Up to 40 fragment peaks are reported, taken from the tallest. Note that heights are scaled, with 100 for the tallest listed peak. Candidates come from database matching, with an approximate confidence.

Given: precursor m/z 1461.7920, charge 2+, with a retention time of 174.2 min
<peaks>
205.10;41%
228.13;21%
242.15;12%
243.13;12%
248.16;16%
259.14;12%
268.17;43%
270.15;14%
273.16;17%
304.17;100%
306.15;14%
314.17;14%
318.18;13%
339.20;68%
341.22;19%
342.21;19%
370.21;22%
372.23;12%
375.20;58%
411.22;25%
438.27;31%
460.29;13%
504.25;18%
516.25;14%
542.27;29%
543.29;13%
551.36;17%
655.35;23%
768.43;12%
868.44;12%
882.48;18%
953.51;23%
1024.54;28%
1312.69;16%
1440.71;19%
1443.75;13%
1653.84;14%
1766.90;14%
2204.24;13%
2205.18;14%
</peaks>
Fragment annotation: 248.16 y(2) +TK | 411.22 y(3) +Y | 542.27 y(4) +M | 655.35 y(5) +L | 768.43 y(6) +L | 882.48 y(7) +N | 953.51 y(8) +A | 1024.54 y(9) +A | 1440.71 y(13) | 1653.84 y(15) +NV | 1766.90 y(16) +L | 205.10 b(2) +GF | 304.17 b(3) +V | 375.20 b(4) +A | 868.44 b(9)-H2O | 228.13 int. LN | 242.15 int. AVA | 243.13 int. LE | 268.17 int. PAV | 270.15 int. TPA | 314.17 int. ALE | 318.18 int. FVA | 339.20 int. PAVA | 341.22 int. NLL | 370.21 int. AANL | 438.27 int. PAVAV | 551.36 int. PAVAVL
Best hit: GFVALETPAVAVLNVEGMVAANLLMYTK at M+1
Reliability: secure
Mods: none
Molecular formula: C133H217N31O38S2
Matched intensity: 79%
Bonds covered: 14 of 27
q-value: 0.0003
Observed mass: 2921.569 Da (M+1 peak)
Residues the ladder does not order: G1-F2, L5-V12, N14-V15, E16-V19, T27-K28

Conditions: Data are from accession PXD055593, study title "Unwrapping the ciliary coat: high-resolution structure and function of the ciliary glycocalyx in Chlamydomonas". The sample was taken from Chlamydomonas reinhardtii. Sample conditions: strain: M32; genotype: wild type; material: isolated cilia. Protease used: trypsin. Note that the data were acquired on Q Exactive HF with HCD fragmentation.